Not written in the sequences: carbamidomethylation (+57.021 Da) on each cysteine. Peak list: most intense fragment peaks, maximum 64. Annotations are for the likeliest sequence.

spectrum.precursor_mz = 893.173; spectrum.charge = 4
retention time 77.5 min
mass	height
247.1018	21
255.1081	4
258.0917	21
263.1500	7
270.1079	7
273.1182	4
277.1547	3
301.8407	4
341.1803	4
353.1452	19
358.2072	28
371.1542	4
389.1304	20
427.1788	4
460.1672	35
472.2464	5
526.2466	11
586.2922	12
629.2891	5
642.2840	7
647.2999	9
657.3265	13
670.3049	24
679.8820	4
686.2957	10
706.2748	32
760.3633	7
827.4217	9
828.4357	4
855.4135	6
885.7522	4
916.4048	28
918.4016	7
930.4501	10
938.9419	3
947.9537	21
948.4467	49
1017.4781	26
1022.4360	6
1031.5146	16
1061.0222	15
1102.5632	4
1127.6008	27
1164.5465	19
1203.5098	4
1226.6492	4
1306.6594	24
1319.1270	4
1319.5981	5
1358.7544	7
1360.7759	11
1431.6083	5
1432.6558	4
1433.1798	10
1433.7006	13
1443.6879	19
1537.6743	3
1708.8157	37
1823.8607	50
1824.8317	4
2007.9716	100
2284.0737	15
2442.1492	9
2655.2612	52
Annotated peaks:
  358.2072 y(3) +PNK
  472.2464 y(4) +N
  586.2922 y(5) +N
  657.3265 y(6) +A
  827.4217 y(8) +GL
  1031.5146 y(10) +GF
  1102.5632 y(11) +A
  1306.6594 y(13) +GF
  1443.6879 y(14) +H
  1708.8157 y(17) +GAH
  1823.8607 y(18) +N[Deamidated]
  947.9537 y(19)++ +A
  2007.9716 y(20) +I
  1061.0222 y(21)++ +L
  2442.1492 y(24) +GTY
  706.2748 b(6)
  916.4048 b(8) +PL
  341.1803 y(3)-NH3
  1319.1270 y(26)-NH3++
  1431.6083 b(13)-H2O
  258.0917 internal PC
  270.1079 internal PDG
  277.1547 internal YL
  371.1542 internal PDGT
  389.1304 internal MPC
  647.2999 internal PDGTYL
  686.2957 internal PCM[Oxidation]APL
Possible sequences:
  VMPCM[Oxidation]APLPDGTYLIAN[Deamidated]GAHHGFAGFGLANNPNK (0.50)
  VM[Oxidation]PCMAPLPDGTYLIAN[Deamidated]GAHHGFAGFGLANNPNK (0.35)
The site of the modification is ambiguous.
Protein match: WSC domain-containing protein (SMACR_04850, A0A8S8ZXU5) | Position in protein: 674-707

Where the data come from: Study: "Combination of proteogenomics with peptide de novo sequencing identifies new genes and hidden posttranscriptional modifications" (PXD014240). The sample was sourced from Sordaria macrospora. Sample details: strain: R19027 (wild type); genotype: wild type; genome: PRJNA391581; material: mycelium; time: 7 days; medium: BMM liquid medium; method: trypsin digestion, pH 8. Digestion of the proteins employed trypsin.